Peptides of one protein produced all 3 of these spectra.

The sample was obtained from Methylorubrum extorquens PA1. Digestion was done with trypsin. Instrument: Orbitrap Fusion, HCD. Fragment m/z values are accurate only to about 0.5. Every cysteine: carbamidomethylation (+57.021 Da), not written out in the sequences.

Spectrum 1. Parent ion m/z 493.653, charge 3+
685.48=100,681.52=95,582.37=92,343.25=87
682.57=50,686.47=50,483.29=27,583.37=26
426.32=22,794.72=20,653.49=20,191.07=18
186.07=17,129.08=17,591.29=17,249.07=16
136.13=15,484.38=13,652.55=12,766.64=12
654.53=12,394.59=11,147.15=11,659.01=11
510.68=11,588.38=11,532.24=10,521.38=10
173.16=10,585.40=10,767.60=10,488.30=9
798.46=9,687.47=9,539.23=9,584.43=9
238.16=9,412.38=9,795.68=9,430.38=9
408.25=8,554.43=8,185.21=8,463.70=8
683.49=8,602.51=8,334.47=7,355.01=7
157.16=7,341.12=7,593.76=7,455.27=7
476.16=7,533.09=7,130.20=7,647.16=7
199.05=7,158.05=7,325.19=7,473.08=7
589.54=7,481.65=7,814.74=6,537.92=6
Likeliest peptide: RGVAVVVIPGTVALK
ID confidence: 0.99
Fragment assignments:
685.48=100 "y7",681.52=95 "b7",582.37=92 "b6",343.25=87 "y7^2"
682.57=50 "b7 isotope",686.47=50 "y7 isotope",483.29=27 "b5",583.37=26 "b6 isotope"
426.32=22 "unassigned",794.72=20 "unassigned",653.49=20 "unassigned",191.07=18 "unassigned"
186.07=17 "unassigned",129.08=17 "a1 or y1-H2O",591.29=17 "unassigned",249.07=16 "unassigned"
136.13=15 "unassigned",484.38=13 "unassigned",652.55=12 "unassigned",766.64=12 "unassigned"
654.53=12 "unassigned",394.59=11 "unassigned",147.15=11 "y1",659.01=11 "unassigned"
510.68=11 "unassigned",588.38=11 "y6",532.24=10 "unassigned",521.38=10 "unassigned"
173.16=10 "unassigned",585.40=10 "unassigned",767.60=10 "unassigned",488.30=9 "unassigned"
798.46=9 "y8",687.47=9 "unassigned",539.23=9 "unassigned",584.43=9 "unassigned"
238.16=9 "unassigned",412.38=9 "y4-H2O",795.68=9 "unassigned",430.38=9 "y4"
408.25=8 "unassigned",554.43=8 "a6",185.21=8 "unassigned",463.70=8 "unassigned"
683.49=8 "unassigned",602.51=8 "unassigned",334.47=7 "unassigned",355.01=7 "unassigned"
157.16=7 "unassigned",341.12=7 "unassigned",593.76=7 "unassigned",455.27=7 "unassigned"
476.16=7 "unassigned",533.09=7 "unassigned",130.20=7 "unassigned",647.16=7 "unassigned"
199.05=7 "unassigned",158.05=7 "unassigned",325.19=7 "unassigned",473.08=7 "unassigned"
589.54=7 "unassigned",481.65=7 "unassigned",814.74=6 "unassigned",537.92=6 "unassigned"

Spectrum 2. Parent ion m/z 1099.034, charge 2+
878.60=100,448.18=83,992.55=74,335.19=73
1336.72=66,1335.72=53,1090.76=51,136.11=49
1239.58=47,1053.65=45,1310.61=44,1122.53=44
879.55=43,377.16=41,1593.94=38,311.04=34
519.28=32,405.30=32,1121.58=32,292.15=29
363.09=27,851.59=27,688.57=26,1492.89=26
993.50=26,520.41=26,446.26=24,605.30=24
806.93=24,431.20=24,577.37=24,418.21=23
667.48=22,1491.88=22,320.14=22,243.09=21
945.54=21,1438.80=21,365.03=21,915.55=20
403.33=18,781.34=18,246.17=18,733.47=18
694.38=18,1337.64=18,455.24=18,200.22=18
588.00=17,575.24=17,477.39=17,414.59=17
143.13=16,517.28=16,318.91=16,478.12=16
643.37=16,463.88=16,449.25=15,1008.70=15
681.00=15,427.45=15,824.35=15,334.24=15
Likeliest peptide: AAGYLETGVTLENPDFAAMAR
ID confidence: 0.99
Fragment assignments:
878.60=100 "y8",448.18=83 "y4",992.55=74 "y9",335.19=73 "a4"
1336.72=66 "unassigned",1335.72=53 "y12",1090.76=51 "unassigned",136.11=49 "immonium Y"
1239.58=47 "unassigned",1053.65=45 "unassigned",1310.61=44 "unassigned",1122.53=44 "unassigned"
879.55=43 "y8 isotope",377.16=41 "y3",1593.94=38 "unassigned",311.04=34 "unassigned"
519.28=32 "y5",405.30=32 "unassigned",1121.58=32 "y10",292.15=29 "unassigned"
363.09=27 "b4",851.59=27 "unassigned",688.57=26 "unassigned",1492.89=26 "unassigned"
993.50=26 "y9 isotope",520.41=26 "unassigned",446.26=24 "unassigned",605.30=24 "b6"
806.93=24 "unassigned",431.20=24 "y4-NH3",577.37=24 "a6",418.21=23 "unassigned"
667.48=22 "unassigned",1491.88=22 "y14",320.14=22 "unassigned",243.09=21 "unassigned"
945.54=21 "b10-H2O",1438.80=21 "unassigned",365.03=21 "unassigned",915.55=20 "unassigned"
403.33=18 "unassigned",781.34=18 "y7",246.17=18 "y2",733.47=18 "unassigned"
694.38=18 "unassigned",1337.64=18 "unassigned",455.24=18 "unassigned",200.22=18 "b3"
588.00=17 "unassigned",575.24=17 "unassigned",477.39=17 "unassigned",414.59=17 "unassigned"
143.13=16 "b2",517.28=16 "unassigned",318.91=16 "unassigned",478.12=16 "unassigned"
643.37=16 "unassigned",463.88=16 "unassigned",449.25=15 "y4 isotope",1008.70=15 "unassigned"
681.00=15 "unassigned",427.45=15 "unassigned",824.35=15 "unassigned",334.24=15 "unassigned"

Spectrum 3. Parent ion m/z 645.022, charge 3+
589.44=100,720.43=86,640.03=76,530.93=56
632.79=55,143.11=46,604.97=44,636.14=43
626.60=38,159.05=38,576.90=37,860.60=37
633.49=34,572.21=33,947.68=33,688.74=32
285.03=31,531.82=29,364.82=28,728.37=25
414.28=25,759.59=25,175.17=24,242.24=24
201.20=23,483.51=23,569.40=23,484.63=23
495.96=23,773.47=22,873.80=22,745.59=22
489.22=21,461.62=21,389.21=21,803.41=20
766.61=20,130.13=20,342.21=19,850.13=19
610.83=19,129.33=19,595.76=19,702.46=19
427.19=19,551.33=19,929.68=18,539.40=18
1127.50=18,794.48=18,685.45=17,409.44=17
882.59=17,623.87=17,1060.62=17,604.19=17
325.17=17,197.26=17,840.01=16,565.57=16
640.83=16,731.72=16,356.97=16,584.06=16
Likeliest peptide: RVYGLVGDSLNGITEAIR
ID confidence: 0.99
Fragment assignments:
589.44=100 "y5 or b5",720.43=86 "unassigned",640.03=76 "unassigned",530.93=56 "b10^2"
632.79=55 "unassigned",143.11=46 "unassigned",604.97=44 "unassigned",636.14=43 "unassigned"
626.60=38 "unassigned",159.05=38 "unassigned",576.90=37 "unassigned",860.60=37 "b8"
633.49=34 "unassigned",572.21=33 "unassigned",947.68=33 "b9",688.74=32 "unassigned"
285.03=31 "unassigned",531.82=29 "unassigned",364.82=28 "unassigned",728.37=25 "unassigned"
414.28=25 "unassigned",759.59=25 "y7",175.17=24 "y1",242.24=24 "unassigned"
201.20=23 "unassigned",483.51=23 "unassigned",569.40=23 "unassigned",484.63=23 "unassigned"
495.96=23 "unassigned",773.47=22 "unassigned",873.80=22 "unassigned",745.59=22 "b7"
489.22=21 "unassigned",461.62=21 "unassigned",389.21=21 "unassigned",803.41=20 "unassigned"
766.61=20 "unassigned",130.13=20 "unassigned",342.21=19 "unassigned",850.13=19 "unassigned"
610.83=19 "unassigned",129.33=19 "unassigned",595.76=19 "unassigned",702.46=19 "y6"
427.19=19 "unassigned",551.33=19 "unassigned",929.68=18 "unassigned",539.40=18 "unassigned"
1127.50=18 "unassigned",794.48=18 "unassigned",685.45=17 "unassigned",409.44=17 "unassigned"
882.59=17 "unassigned",623.87=17 "unassigned",1060.62=17 "b10",604.19=17 "unassigned"
325.17=17 "unassigned",197.26=17 "unassigned",840.01=16 "unassigned",565.57=16 "unassigned"
640.83=16 "unassigned",731.72=16 "unassigned",356.97=16 "unassigned",584.06=16 "unassigned"

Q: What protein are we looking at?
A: Pyruvate dehydrogenase [ubiquinone] (poxB, A0AAX3WMM7).

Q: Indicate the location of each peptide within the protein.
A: RVYGLVGDSLNGITEAIR (21-38), RGVAVVVIPGTVALK (153-167), AAGYLETGVTLENPDFAAMAR (477-497).

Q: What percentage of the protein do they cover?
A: Coverage: 54 of 577 residues, 9%.